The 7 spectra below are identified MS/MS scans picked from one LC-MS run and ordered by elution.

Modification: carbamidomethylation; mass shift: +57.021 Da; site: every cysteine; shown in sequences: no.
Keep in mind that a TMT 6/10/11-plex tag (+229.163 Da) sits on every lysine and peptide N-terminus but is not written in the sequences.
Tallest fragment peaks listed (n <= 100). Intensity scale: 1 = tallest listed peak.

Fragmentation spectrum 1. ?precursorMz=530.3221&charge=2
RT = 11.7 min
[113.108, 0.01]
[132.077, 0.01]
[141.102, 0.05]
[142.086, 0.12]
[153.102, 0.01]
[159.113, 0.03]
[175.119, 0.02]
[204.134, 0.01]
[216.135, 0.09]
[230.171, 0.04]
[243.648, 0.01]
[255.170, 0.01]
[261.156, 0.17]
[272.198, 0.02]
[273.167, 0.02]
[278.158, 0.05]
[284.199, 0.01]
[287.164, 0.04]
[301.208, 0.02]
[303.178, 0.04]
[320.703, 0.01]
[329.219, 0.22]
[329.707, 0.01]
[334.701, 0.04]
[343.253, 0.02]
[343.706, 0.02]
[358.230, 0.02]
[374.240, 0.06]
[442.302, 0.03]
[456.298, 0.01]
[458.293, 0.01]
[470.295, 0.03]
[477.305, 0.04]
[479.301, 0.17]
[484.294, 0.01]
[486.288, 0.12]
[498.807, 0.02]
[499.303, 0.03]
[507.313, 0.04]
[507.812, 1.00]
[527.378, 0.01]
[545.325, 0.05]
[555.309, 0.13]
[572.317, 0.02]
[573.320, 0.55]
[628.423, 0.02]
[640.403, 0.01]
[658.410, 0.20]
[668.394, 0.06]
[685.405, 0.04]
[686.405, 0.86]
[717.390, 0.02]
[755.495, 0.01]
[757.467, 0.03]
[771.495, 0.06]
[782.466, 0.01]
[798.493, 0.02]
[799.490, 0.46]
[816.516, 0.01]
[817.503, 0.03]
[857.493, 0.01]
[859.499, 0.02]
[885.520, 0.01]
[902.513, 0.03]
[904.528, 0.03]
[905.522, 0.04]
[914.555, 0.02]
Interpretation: IIATEQR
Probability: 90%
Molecular formula: C43[13C]4H83N12[15N]O14 | Calculated monoisotopic mass: 1058.6287 Da | Precursor mass error: +0.9 ppm | Bond coverage: 5 of 6 | Order not fixed by the main ion series: I2-A3
Matched peaks:
  175.119 y1 +R
  303.178 y2 +Q
  717.390 y6
  343.253 b1 +I
  527.378 b3 +IA
  628.423 b4 +T
  757.467 b5 +E
  885.520 b6 +Q
  230.171 whole tag

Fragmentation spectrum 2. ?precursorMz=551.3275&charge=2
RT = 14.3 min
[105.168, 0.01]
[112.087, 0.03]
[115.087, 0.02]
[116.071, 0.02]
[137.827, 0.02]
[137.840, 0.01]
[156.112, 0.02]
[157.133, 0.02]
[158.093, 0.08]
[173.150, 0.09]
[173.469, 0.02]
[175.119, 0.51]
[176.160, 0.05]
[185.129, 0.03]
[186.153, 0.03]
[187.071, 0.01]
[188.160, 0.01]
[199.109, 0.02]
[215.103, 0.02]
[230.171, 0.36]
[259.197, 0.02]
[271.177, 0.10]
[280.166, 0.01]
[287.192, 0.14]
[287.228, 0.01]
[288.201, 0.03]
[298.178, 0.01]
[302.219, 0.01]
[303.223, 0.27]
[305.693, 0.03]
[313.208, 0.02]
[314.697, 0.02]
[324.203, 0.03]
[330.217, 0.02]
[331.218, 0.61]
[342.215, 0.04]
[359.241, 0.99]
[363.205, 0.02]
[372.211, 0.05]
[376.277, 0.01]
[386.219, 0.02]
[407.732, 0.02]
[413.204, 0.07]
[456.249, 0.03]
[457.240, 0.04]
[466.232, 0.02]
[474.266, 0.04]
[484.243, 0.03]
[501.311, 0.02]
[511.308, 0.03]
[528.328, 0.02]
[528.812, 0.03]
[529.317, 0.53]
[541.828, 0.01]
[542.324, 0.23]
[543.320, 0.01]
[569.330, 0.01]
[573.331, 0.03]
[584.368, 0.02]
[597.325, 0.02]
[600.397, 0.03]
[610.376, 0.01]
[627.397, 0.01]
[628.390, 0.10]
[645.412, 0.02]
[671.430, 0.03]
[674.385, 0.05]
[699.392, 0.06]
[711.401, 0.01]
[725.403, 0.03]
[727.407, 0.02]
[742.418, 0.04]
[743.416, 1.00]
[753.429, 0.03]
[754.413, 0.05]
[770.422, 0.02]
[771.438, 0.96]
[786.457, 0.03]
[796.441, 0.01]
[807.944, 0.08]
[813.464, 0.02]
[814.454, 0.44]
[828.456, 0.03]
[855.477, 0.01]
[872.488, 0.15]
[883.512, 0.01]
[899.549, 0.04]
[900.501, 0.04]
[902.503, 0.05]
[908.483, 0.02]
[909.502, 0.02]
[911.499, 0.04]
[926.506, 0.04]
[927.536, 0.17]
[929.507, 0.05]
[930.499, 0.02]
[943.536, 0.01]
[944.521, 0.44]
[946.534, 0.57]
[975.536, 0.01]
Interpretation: TPTVDALR
Probability: 99%
Molecular formula: C45[13C]4H85N12[15N]O15 | Calculated monoisotopic mass: 1100.6393 Da | Precursor mass error: +1.1 ppm | Bond coverage: 7 of 7 | Order not fixed by the main ion series: none
Matched peaks:
  175.119 y1 +R
  288.201 y2 +L
  359.241 y3 +A
  474.266 y4 +D
  573.331 y5 +V
  674.385 y6 +T
  771.438 y7 +P
  386.219 y7++
  331.218 b1 +T
  529.317 b3 +PT
  628.390 b4 +V
  743.416 b5 +D
  814.454 b6 +A
  927.536 b7 +L
  158.093 y1-NH3
  271.177 y2-NH3
  342.215 y3-NH3
  457.240 y4-NH3
  753.429 y7-H2O
  754.413 y7-NH3
  511.308 b3-H2O
  610.376 b4-H2O
  725.403 b5-H2O
  796.441 b6-H2O
  303.223 a1
  600.397 a4
  786.457 a6
  542.324 prec-H2O++
  157.133 internal AL-CO
  185.129 internal AL
  187.071 internal DA
  199.109 internal PT
  215.103 internal VD
  280.166 internal PTV-H2O
  298.178 internal PTV
  413.204 internal PTVD
  484.243 internal PTVDA
  597.325 internal PTVDAL
  112.087 immonium R-NH3
  230.171 whole tag

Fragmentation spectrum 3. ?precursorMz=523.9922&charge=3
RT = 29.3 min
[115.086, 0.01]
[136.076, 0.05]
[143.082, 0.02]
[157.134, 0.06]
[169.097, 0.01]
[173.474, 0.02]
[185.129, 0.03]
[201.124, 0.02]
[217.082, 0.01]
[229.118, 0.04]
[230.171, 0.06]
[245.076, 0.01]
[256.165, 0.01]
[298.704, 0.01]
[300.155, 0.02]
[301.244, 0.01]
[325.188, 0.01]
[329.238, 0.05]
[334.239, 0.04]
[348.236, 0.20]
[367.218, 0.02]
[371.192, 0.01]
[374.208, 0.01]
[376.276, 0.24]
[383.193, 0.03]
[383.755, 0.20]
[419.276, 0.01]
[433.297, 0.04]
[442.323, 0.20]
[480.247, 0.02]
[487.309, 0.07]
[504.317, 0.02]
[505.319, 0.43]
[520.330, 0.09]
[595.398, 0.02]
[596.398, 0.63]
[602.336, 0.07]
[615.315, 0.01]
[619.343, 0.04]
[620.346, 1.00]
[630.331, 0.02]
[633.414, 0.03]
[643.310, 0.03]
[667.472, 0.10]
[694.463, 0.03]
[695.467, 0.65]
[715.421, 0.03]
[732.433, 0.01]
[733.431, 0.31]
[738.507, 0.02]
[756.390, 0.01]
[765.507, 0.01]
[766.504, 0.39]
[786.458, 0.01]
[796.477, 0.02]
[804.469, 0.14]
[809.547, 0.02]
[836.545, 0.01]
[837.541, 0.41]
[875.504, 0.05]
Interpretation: VLPGVAALDEK
Probability: 99%
Molecular formula: C66[13C]8H126N14[15N]2O20 | Calculated monoisotopic mass: 1568.9543 Da | Precursor mass error: +0.3 ppm | Bond coverage: 9 of 10 | Order not fixed by the main ion series: P3-G4
Matched peaks:
  376.276 y1 +K
  505.319 y2 +E
  620.346 y3 +D
  733.431 y4 +L
  367.218 y4++
  804.469 y5 +A
  875.504 y6 +A
  329.238 b1 +V
  442.323 b2 +L
  596.398 b4 +PG
  695.467 b5 +V
  766.504 b6 +A
  837.541 b7 +A
  487.309 y2-H2O
  602.336 y3-H2O
  715.421 y4-H2O
  786.458 y5-H2O
  301.244 a1
  667.472 a5
  738.507 a6
  809.547 a7
  115.086 internal AA-CO
  143.082 internal AA
  157.134 internal AL-CO
  185.129 internal AL
  201.124 internal LD-CO
  217.082 internal DE-CO
  229.118 internal LD
  245.076 internal DE
  256.165 internal AAL
  300.155 internal ALD
  325.188 internal PGVA
  371.192 internal AALD
  230.171 whole tag

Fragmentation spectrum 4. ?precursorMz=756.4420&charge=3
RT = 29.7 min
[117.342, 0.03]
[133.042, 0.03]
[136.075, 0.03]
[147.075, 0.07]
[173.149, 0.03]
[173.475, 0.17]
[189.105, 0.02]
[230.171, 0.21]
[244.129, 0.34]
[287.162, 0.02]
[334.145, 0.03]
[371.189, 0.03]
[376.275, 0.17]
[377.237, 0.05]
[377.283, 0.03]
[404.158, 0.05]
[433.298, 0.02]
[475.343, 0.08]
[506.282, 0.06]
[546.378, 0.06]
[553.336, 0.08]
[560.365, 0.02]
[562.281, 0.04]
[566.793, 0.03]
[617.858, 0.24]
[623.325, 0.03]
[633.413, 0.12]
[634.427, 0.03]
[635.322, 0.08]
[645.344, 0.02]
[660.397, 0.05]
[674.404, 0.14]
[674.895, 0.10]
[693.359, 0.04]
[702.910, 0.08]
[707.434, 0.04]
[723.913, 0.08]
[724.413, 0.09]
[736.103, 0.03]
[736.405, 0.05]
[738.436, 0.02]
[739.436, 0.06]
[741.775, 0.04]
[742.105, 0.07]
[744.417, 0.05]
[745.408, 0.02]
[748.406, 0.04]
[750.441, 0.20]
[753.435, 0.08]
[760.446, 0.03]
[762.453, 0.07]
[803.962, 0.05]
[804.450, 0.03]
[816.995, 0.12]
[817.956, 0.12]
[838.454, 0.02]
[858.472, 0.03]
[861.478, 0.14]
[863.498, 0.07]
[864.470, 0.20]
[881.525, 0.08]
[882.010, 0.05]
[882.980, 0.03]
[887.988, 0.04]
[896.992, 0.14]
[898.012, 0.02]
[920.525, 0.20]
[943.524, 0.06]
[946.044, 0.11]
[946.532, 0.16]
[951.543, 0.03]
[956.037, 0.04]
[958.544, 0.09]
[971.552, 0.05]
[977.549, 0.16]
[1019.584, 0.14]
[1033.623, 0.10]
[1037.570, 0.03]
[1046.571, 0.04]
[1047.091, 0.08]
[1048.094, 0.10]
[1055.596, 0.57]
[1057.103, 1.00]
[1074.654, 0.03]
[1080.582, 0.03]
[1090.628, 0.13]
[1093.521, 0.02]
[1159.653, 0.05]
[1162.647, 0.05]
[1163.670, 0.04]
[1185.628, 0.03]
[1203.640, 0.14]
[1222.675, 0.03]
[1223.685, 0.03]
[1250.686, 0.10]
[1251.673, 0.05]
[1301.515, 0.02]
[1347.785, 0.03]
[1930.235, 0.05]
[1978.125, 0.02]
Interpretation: FEELKELGTESAVK
Probability: 99%
Molecular formula: C94[13C]12H174N19[15N]3O31 | Calculated monoisotopic mass: 2266.3029 Da | Precursor mass error: +0.6 ppm | Bond coverage: 13 of 13 | Order not fixed by the main ion series: none
Matched peaks:
  376.275 y1 +K
  475.343 y2 +V
  546.378 y3 +A
  633.413 y4 +S
  762.453 y5 +E
  863.498 y6 +T
  920.525 y7 +G
  1033.623 y8 +L
  1162.647 y9 +E
  760.446 y10++ +K
  816.995 y11++ +L
  881.525 y12++ +E
  946.044 y13++ +E
  377.237 b1 +F
  506.282 b2 +E
  635.322 b3 +E
  748.406 b4 +L
  553.336 b5++ +K
  617.858 b6++ +E
  1347.785 b7 +L
  674.404 b7++
  702.910 b8++ +G
  753.435 b9++ +T
  817.956 b10++ +E
  861.478 b11++ +S
  896.992 b12++ +A
  946.532 b13++ +V
  887.988 b12-H2O++
  750.441 prec-H2O+++
  230.171 whole tag

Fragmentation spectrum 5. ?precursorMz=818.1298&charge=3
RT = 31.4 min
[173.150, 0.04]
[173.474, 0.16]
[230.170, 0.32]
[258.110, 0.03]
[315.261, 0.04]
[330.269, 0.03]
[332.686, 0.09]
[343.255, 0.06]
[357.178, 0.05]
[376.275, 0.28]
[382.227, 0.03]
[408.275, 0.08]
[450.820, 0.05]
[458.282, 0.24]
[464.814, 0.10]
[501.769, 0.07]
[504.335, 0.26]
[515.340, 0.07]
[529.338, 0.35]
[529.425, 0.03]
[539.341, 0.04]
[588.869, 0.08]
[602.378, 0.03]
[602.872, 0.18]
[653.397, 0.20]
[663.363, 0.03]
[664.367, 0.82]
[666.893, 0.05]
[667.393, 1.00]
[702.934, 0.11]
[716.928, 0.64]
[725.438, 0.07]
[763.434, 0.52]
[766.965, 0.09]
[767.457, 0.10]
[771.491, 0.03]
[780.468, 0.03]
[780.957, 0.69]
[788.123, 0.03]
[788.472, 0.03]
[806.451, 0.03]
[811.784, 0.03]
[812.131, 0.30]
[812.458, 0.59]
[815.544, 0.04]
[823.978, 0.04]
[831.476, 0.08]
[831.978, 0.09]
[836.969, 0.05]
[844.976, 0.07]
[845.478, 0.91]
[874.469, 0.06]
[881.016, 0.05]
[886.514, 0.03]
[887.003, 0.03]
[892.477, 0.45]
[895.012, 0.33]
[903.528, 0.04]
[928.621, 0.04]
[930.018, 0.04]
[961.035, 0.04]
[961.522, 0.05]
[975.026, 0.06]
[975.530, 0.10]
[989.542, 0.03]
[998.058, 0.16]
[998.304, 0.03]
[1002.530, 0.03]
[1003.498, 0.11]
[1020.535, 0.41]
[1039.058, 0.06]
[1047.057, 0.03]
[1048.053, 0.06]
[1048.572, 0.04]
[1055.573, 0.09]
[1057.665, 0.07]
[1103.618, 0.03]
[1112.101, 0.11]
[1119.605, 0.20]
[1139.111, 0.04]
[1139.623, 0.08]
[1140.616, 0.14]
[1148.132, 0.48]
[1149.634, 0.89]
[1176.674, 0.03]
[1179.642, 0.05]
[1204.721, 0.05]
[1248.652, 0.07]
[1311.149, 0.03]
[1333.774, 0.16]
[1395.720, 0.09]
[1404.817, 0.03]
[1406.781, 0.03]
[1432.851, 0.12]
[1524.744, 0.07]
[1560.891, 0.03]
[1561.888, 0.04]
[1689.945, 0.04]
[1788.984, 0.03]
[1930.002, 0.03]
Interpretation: LDKIEFEVQEVCQK
Probability: 99%
Molecular formula: C101[13C]12H185N22[15N]3O32S | Calculated monoisotopic mass: 2451.3652 Da | Precursor mass error: +1.0 ppm | Bond coverage: 13 of 13 | Order not fixed by the main ion series: none
Matched peaks:
  376.275 y1 +K
  504.335 y2 +Q
  664.367 y3 +C
  332.686 y3++
  763.434 y4 +V
  382.227 y4++
  892.477 y5 +E
  1020.535 y6 +Q
  1119.605 y7 +V
  1248.652 y8 +E
  1395.720 y9 +F
  1524.744 y10 +E
  998.058 y12++ +KI
  1055.573 y13++ +D
  343.255 b1 +L
  458.282 b2 +D
  815.544 b3 +K
  408.275 b3++
  928.621 b4 +I
  464.814 b4++
  1057.665 b5 +E
  529.338 b5++
  1204.721 b6 +F
  602.872 b6++
  1333.774 b7 +E
  667.393 b7++
  1432.851 b8 +V
  716.928 b8++
  1560.891 b9 +Q
  780.957 b9++
  1689.945 b10 +E
  845.478 b10++
  895.012 b11++ +V
  975.026 b12++ +C
  1039.058 b13++ +Q
  874.469 y5-H2O
  1002.530 y6-H2O
  1003.498 y6-NH3
  501.769 y6-H2O++
  989.542 y12-NH3++
  1047.057 y13-NH3++
  836.969 b10-NH3++
  315.261 a1
  812.131 prec-H2O+++
  812.458 prec-NH3+++
  258.110 internal QE
  357.178 internal EVQ
  230.170 whole tag
  975.530 b12++ M+1
  1561.888 b9 M+1

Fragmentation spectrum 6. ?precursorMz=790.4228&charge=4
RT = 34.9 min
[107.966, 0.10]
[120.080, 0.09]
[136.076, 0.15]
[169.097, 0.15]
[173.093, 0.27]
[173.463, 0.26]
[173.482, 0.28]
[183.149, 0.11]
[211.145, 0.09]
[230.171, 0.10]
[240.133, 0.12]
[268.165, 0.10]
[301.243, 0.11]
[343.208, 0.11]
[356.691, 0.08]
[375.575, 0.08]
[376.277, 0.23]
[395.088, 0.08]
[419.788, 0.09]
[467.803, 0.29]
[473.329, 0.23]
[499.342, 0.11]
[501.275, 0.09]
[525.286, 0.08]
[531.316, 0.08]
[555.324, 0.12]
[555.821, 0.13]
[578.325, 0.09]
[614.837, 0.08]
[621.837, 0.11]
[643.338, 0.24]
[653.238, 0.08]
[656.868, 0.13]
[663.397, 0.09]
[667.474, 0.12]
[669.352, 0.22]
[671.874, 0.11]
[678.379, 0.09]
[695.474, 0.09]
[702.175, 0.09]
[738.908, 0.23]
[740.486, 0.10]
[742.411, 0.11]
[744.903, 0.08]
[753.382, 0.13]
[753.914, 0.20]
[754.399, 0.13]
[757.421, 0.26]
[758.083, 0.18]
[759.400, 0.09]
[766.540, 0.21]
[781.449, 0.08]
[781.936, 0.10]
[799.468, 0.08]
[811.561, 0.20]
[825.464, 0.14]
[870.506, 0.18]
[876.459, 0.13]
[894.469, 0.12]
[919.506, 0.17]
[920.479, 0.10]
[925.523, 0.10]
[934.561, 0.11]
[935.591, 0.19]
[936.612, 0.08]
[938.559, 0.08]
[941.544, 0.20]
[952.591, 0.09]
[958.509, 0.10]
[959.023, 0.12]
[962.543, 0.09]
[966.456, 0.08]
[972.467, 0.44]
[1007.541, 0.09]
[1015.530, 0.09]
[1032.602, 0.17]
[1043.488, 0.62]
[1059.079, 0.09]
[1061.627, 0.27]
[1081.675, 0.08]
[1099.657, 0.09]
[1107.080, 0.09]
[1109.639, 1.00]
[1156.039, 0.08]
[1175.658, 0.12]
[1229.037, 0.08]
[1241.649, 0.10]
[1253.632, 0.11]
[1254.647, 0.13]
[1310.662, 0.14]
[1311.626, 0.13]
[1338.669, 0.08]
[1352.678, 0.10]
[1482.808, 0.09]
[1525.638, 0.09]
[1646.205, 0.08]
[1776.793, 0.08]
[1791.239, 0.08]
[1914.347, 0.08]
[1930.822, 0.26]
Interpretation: QGGGGGVDDAPLGPGVGTGGTIPAAISDVLAPR
Probability: 90%
Molecular formula: C133[13C]4H225N38[15N]O46 | Calculated monoisotopic mass: 3157.6570 Da | Precursor mass error: +1.6 ppm | Bond coverage: 11 of 32 | Order not fixed by the main ion series: Q1-G6, P11-L12, P14-I22, P23-A24, S27-L30, A31-R33
Matched peaks:
  343.208 y3 +APR
  757.421 y7
  870.506 y8 +I
  941.544 y9 +A
  1109.639 y11 +PA
  555.324 y11++
  643.338 b6
  742.411 b7 +V
  972.467 b9 +DD
  1043.488 b10 +A
  1253.632 b12 +PL
  1310.662 b13 +G
  240.133 internal PAA
  268.165 internal PLG
  230.171 whole tag
  555.821 y11++ M+1

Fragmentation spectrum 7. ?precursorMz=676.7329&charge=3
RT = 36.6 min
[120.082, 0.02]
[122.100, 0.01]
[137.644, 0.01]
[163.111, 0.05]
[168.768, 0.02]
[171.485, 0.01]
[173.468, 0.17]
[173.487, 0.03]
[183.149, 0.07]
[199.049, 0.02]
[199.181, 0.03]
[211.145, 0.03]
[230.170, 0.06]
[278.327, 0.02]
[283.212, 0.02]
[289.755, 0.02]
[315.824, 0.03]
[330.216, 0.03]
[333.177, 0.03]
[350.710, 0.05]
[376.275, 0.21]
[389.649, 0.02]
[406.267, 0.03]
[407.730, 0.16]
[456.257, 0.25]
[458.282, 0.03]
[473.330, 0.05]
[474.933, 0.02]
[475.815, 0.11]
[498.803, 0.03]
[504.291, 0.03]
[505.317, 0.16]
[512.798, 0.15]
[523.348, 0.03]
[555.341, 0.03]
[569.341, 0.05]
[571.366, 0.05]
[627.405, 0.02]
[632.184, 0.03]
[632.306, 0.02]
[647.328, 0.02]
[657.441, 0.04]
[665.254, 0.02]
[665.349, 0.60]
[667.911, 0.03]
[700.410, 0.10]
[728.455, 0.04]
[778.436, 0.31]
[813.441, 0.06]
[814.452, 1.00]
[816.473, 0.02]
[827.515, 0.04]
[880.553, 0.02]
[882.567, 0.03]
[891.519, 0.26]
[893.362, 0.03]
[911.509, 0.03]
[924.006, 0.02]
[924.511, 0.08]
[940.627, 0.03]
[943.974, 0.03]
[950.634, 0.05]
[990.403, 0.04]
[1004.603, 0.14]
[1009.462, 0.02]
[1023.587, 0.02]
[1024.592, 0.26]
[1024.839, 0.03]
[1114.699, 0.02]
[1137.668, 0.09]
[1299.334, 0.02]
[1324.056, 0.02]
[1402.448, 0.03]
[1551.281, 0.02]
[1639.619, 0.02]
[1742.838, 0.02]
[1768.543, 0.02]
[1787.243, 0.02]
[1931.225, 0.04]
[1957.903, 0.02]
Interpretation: VELENPLILICEK
Probability: 99%
Molecular formula: C86[13C]8H160N18[15N]2O26S | Calculated monoisotopic mass: 2027.1742 Da | Precursor mass error: +1.3 ppm | Bond coverage: 11 of 12 | Order not fixed by the main ion series: V1-E2
Matched peaks:
  376.275 y1 +K
  505.317 y2 +E
  665.349 y3 +C
  333.177 y3++
  778.436 y4 +I
  891.519 y5 +L
  1004.603 y6 +I
  458.282 b2 +VE
  571.366 b3 +L
  700.410 b4 +E
  814.452 b5 +N
  911.509 b6 +P
  1024.592 b7 +L
  1137.668 b8 +I
  183.149 internal PL-CO
  211.145 internal PL
  230.170 whole tag

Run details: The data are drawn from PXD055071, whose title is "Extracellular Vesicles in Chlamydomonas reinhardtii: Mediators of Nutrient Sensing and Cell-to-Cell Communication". Sampled organism(s): Chlamydomonas reinhardtii. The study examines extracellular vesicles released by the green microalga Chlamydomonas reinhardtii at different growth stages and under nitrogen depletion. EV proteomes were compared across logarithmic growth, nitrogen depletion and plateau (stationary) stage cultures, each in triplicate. Recorded for this sample: material: extracellular vesicles from culture medium. Protease used: trypsin. Fragmentation: HCD; instrument: Orbitrap Fusion.